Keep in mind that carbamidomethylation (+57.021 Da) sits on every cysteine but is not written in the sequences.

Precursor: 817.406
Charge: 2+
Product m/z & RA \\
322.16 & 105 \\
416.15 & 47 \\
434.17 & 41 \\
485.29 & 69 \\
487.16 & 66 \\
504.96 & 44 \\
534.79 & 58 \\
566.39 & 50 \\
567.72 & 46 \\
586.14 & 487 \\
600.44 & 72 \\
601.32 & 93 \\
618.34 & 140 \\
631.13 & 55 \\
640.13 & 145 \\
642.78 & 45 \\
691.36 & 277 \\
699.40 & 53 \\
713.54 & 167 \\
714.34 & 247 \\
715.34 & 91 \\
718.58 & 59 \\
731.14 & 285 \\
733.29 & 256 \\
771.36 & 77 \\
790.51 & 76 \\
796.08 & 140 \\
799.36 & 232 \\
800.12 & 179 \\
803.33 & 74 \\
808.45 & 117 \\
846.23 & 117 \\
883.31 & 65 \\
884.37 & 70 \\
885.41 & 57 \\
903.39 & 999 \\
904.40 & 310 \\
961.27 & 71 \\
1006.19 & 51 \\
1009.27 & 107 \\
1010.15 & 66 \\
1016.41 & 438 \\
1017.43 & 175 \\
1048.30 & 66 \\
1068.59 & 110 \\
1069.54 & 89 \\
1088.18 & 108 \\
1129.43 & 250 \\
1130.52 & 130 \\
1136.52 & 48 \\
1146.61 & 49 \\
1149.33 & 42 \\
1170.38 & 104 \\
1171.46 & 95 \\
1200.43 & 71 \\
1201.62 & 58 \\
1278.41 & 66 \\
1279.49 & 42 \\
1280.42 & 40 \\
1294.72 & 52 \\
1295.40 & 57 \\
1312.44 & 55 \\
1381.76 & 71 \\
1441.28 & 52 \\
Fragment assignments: 322.16 y2; 485.29 y3; 586.14 y4; 733.29 y5; 846.23 y6; 903.39 y7; 1016.41 y8; 1129.43 y9; 1200.43 y10; 434.17 b3; 504.96 b4; 618.34 b5; 731.14 b6; 1048.30 b9; 1149.33 b10; 1312.44 b11; 416.15 b3-H2O; 487.16 b4-H2O; 714.34 b6-NH3; 771.36 b7-NH3; 883.31 b8-H2O; 884.37 b8-NH3; 1295.40 b11-NH3; 601.32 b5-NH3 or y10²⁺; 808.45 prec-H2O²⁺; 715.34 b6-NH3 13C; 904.40 y7 13C; 1017.43 y8 13C; 1130.52 y9 13C; 1201.62 y10 13C
Leading candidate: W[Dioxidation]NTALIGLM[Oxidation]TYFR
Match probability: 85%
Chemical formula: C75H112N18O21S
Calculated mass: 1632.7970 Da
Matched intensity: 63%
Bond coverage: 9 of 12
From protein: Pre-mRNA-processing-splicing factor 8 (PRPF8, Q6P2Q9)
Location: 1263-1275
Protein's organism: Homo sapiens
Measured neutral mass: 1632.797 Da
Residues whose order the peaks leave open: W1-T3, F12-R13

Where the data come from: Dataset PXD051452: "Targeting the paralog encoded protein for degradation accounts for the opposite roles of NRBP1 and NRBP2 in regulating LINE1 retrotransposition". The sample derives from Homo sapiens. The sample: strain: MCF-7; material: cells; extract: immunoprecipitate, in-gel trypsin digest. Proteolysis: trypsin. Fragments were measured at unit resolution, so match them within 0.5 m/z.